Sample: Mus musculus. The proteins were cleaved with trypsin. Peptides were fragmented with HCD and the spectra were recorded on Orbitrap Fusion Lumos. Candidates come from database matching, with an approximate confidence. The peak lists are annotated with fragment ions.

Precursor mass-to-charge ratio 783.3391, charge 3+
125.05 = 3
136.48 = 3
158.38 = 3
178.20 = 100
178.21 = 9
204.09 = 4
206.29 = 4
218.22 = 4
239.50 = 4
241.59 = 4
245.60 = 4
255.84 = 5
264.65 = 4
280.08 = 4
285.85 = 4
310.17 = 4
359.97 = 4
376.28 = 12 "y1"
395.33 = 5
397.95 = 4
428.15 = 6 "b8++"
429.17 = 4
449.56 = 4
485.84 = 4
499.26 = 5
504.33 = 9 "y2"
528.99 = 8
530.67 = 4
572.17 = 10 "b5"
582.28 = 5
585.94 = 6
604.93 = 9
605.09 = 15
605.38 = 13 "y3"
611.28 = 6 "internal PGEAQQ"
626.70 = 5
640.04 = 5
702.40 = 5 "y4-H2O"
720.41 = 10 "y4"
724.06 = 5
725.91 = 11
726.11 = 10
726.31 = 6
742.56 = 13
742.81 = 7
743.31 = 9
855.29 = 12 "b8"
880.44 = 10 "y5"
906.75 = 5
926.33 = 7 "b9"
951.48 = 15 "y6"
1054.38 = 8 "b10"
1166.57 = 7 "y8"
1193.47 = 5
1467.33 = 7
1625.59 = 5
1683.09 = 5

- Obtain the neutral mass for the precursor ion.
  2346.995 Da, calculated as (m/z − 1.00728) × 3.

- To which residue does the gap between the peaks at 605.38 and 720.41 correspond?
  The residue matching the gap of 115.03 is aspartate (D), residue mass 115.03.

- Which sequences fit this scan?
    C(+57.02)GGHC(+57.02)PGEAQQSQAC(+57.02)DTQK(+229.16) | 0.99